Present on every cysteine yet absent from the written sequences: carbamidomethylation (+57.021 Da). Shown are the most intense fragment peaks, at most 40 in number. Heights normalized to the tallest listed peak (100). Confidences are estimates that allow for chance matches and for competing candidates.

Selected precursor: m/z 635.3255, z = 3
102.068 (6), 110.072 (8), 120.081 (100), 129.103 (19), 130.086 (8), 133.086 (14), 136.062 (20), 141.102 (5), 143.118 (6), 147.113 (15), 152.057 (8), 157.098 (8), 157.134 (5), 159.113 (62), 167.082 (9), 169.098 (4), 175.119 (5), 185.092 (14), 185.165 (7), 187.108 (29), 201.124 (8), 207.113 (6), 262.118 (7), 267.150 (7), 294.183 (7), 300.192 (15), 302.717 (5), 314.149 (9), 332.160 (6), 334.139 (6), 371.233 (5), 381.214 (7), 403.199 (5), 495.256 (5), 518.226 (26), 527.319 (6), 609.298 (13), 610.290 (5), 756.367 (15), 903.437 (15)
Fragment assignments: 147.11: y1+, 294.18: y2+, 381.21: y3+, 495.26: y4+, 609.30: y5+, 756.37: y6+, 903.44: y7+, 187.11: b2+, 300.19: b3+, 371.23: b4+, 129.10: y1-H2O+, 130.09: y1-NH3+, 169.10: b2-H2O+, 159.11: a2+, 157.10: internal PS-CO, 167.08: internal PS-H2O, 185.09: internal PS, 262.12: internal FN, 314.15: internal PSF-H2O, 332.16: internal PSF, 334.14: internal FAD, 403.20: internal APSF, 518.23: internal PSFAD, 120.08: immonium F
Sequence: SVIAPSFADIFFNNSFK (99%)
Modified residues: none
Elemental formula: C91H130N20O25
Precursor error: +1.6 ppm
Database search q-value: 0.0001
From protein: 3-isopropylmalate dehydratase (leu-2, Q7RZ87)
Location: 638-654
Species: Neurospora crassa
Measured neutral mass: 1902.955 Da
Order not fixed by the main ion series: S1-V2, P5-I10

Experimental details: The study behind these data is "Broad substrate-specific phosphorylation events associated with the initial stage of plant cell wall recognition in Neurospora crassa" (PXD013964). The sample was taken from Neurospora crassa. The protease here was trypsin. Source instrument: Q Exactive.